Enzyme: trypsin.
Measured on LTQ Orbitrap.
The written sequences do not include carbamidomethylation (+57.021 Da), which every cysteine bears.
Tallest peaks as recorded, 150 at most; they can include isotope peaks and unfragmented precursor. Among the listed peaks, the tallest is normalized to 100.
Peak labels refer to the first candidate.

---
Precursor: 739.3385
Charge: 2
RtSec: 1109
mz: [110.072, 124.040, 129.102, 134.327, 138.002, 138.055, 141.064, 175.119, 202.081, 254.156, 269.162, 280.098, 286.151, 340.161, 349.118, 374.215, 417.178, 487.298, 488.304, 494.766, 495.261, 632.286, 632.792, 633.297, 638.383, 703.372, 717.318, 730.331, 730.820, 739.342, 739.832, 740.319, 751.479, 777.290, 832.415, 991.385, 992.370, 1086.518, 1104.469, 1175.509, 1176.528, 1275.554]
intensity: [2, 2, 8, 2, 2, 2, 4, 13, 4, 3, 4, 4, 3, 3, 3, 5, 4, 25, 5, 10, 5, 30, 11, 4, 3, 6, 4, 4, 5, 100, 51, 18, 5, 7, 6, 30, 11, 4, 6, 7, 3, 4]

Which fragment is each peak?
175.119 y1 | 374.215 y3 | 487.298 y4 | 703.372 y6 | 832.415 y7 | 494.766 y8(2+) | 632.286 y10(2+) | 991.385 b8 | 1104.469 b9 | 1175.509 b10 | 286.151 y2-NH3 | 1086.518 y9-NH3 | 730.331 precursor-H2O(2+) | 730.820 precursor-NH3(2+) | 739.342 precursor(2+) | 488.304 y4 13C | 632.792 y10(2+) 13C | 633.297 y10(2+) 13C2

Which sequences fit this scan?
#1 VDCDRETDIAQR (firm)

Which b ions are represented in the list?
b8, b9 and b10.